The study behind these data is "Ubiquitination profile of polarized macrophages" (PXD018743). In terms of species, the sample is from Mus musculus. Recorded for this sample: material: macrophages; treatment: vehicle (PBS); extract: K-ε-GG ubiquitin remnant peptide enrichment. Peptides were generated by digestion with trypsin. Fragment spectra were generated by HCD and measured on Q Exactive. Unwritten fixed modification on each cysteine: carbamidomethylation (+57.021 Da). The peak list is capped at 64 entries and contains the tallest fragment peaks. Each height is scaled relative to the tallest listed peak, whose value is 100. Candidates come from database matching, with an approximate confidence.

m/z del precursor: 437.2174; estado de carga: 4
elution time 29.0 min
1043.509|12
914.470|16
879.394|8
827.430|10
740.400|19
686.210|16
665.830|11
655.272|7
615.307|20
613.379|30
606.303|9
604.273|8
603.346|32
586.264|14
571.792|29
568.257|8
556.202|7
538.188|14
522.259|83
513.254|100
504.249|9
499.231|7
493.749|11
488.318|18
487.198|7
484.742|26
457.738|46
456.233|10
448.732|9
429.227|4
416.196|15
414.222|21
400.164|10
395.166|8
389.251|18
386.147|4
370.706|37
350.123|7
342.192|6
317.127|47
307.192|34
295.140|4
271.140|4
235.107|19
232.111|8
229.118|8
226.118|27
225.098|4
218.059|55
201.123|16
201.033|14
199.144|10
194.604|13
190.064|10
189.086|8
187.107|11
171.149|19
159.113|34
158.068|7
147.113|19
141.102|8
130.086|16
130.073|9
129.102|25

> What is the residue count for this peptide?
Residue count: 15.

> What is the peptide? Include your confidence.
GCVVTSVESSHDVK(gg)K
Reliability: firm, 99%
Not ruled out: none

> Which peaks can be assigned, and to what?
147.113: y1
389.251: y2
488.318: y3
603.346: y4
740.400: y5
370.706: y5++
827.430: y6
414.222: y6++
914.470: y7
457.738: y7++
1043.509: y8
522.259: y8++
571.792: y9++
615.307: y10++
665.830: y11++
218.059: b2
317.127: b3
416.196: b4
604.273: b6
129.102: y1-H2O
130.086: y1-NH3
448.732: y7-H2O++
513.254: y8-H2O++
606.303: y10-H2O++
499.231: b5-H2O
586.264: b6-H2O
190.064: a2
159.113: SV-CO internal
171.149: VV-CO internal
187.107: SV internal
189.086: TS internal
199.144: VV internal
201.123: VT internal
225.098: SH internal
229.118: VE internal

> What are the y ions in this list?
y1, y2, y3, y4, y5, y6, y7, y8, y9, y10 and y11.

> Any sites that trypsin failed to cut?
No, none.

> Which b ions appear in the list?
b2, b3, b4 and b6.

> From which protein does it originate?
Pleckstrin (Plek, Q9JHK5), residues 294 to 308.